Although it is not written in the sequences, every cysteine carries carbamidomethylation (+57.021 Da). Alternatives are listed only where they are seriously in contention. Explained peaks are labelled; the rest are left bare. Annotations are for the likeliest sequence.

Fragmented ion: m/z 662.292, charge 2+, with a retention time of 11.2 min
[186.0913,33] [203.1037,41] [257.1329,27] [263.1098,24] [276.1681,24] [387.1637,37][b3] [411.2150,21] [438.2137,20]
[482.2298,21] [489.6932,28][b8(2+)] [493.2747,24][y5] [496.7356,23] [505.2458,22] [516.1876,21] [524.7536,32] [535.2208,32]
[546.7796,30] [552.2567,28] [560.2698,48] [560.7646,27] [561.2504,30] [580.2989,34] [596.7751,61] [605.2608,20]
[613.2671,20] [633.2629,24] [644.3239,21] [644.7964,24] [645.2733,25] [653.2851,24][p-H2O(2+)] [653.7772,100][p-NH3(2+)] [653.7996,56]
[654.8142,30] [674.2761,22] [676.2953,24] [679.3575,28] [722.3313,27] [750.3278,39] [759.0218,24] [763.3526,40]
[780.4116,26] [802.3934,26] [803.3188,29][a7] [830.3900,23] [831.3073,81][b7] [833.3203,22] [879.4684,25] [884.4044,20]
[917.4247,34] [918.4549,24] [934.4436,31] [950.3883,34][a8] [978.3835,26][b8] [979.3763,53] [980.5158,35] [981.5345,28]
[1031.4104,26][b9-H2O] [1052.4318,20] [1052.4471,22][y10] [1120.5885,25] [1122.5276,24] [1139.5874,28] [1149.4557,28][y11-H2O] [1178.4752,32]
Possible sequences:
* RDDGEEEFAGAK (confidence 30%)
Neutral mass: 1322.569 Da

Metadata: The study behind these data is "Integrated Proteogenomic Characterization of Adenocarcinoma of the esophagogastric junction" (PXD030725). The origin of the sample is Homo sapiens. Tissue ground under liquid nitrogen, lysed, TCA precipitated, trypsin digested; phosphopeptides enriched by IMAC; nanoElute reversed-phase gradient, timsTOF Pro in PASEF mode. The sample: material: esophagogastric junction tissue. The protease here was trypsin.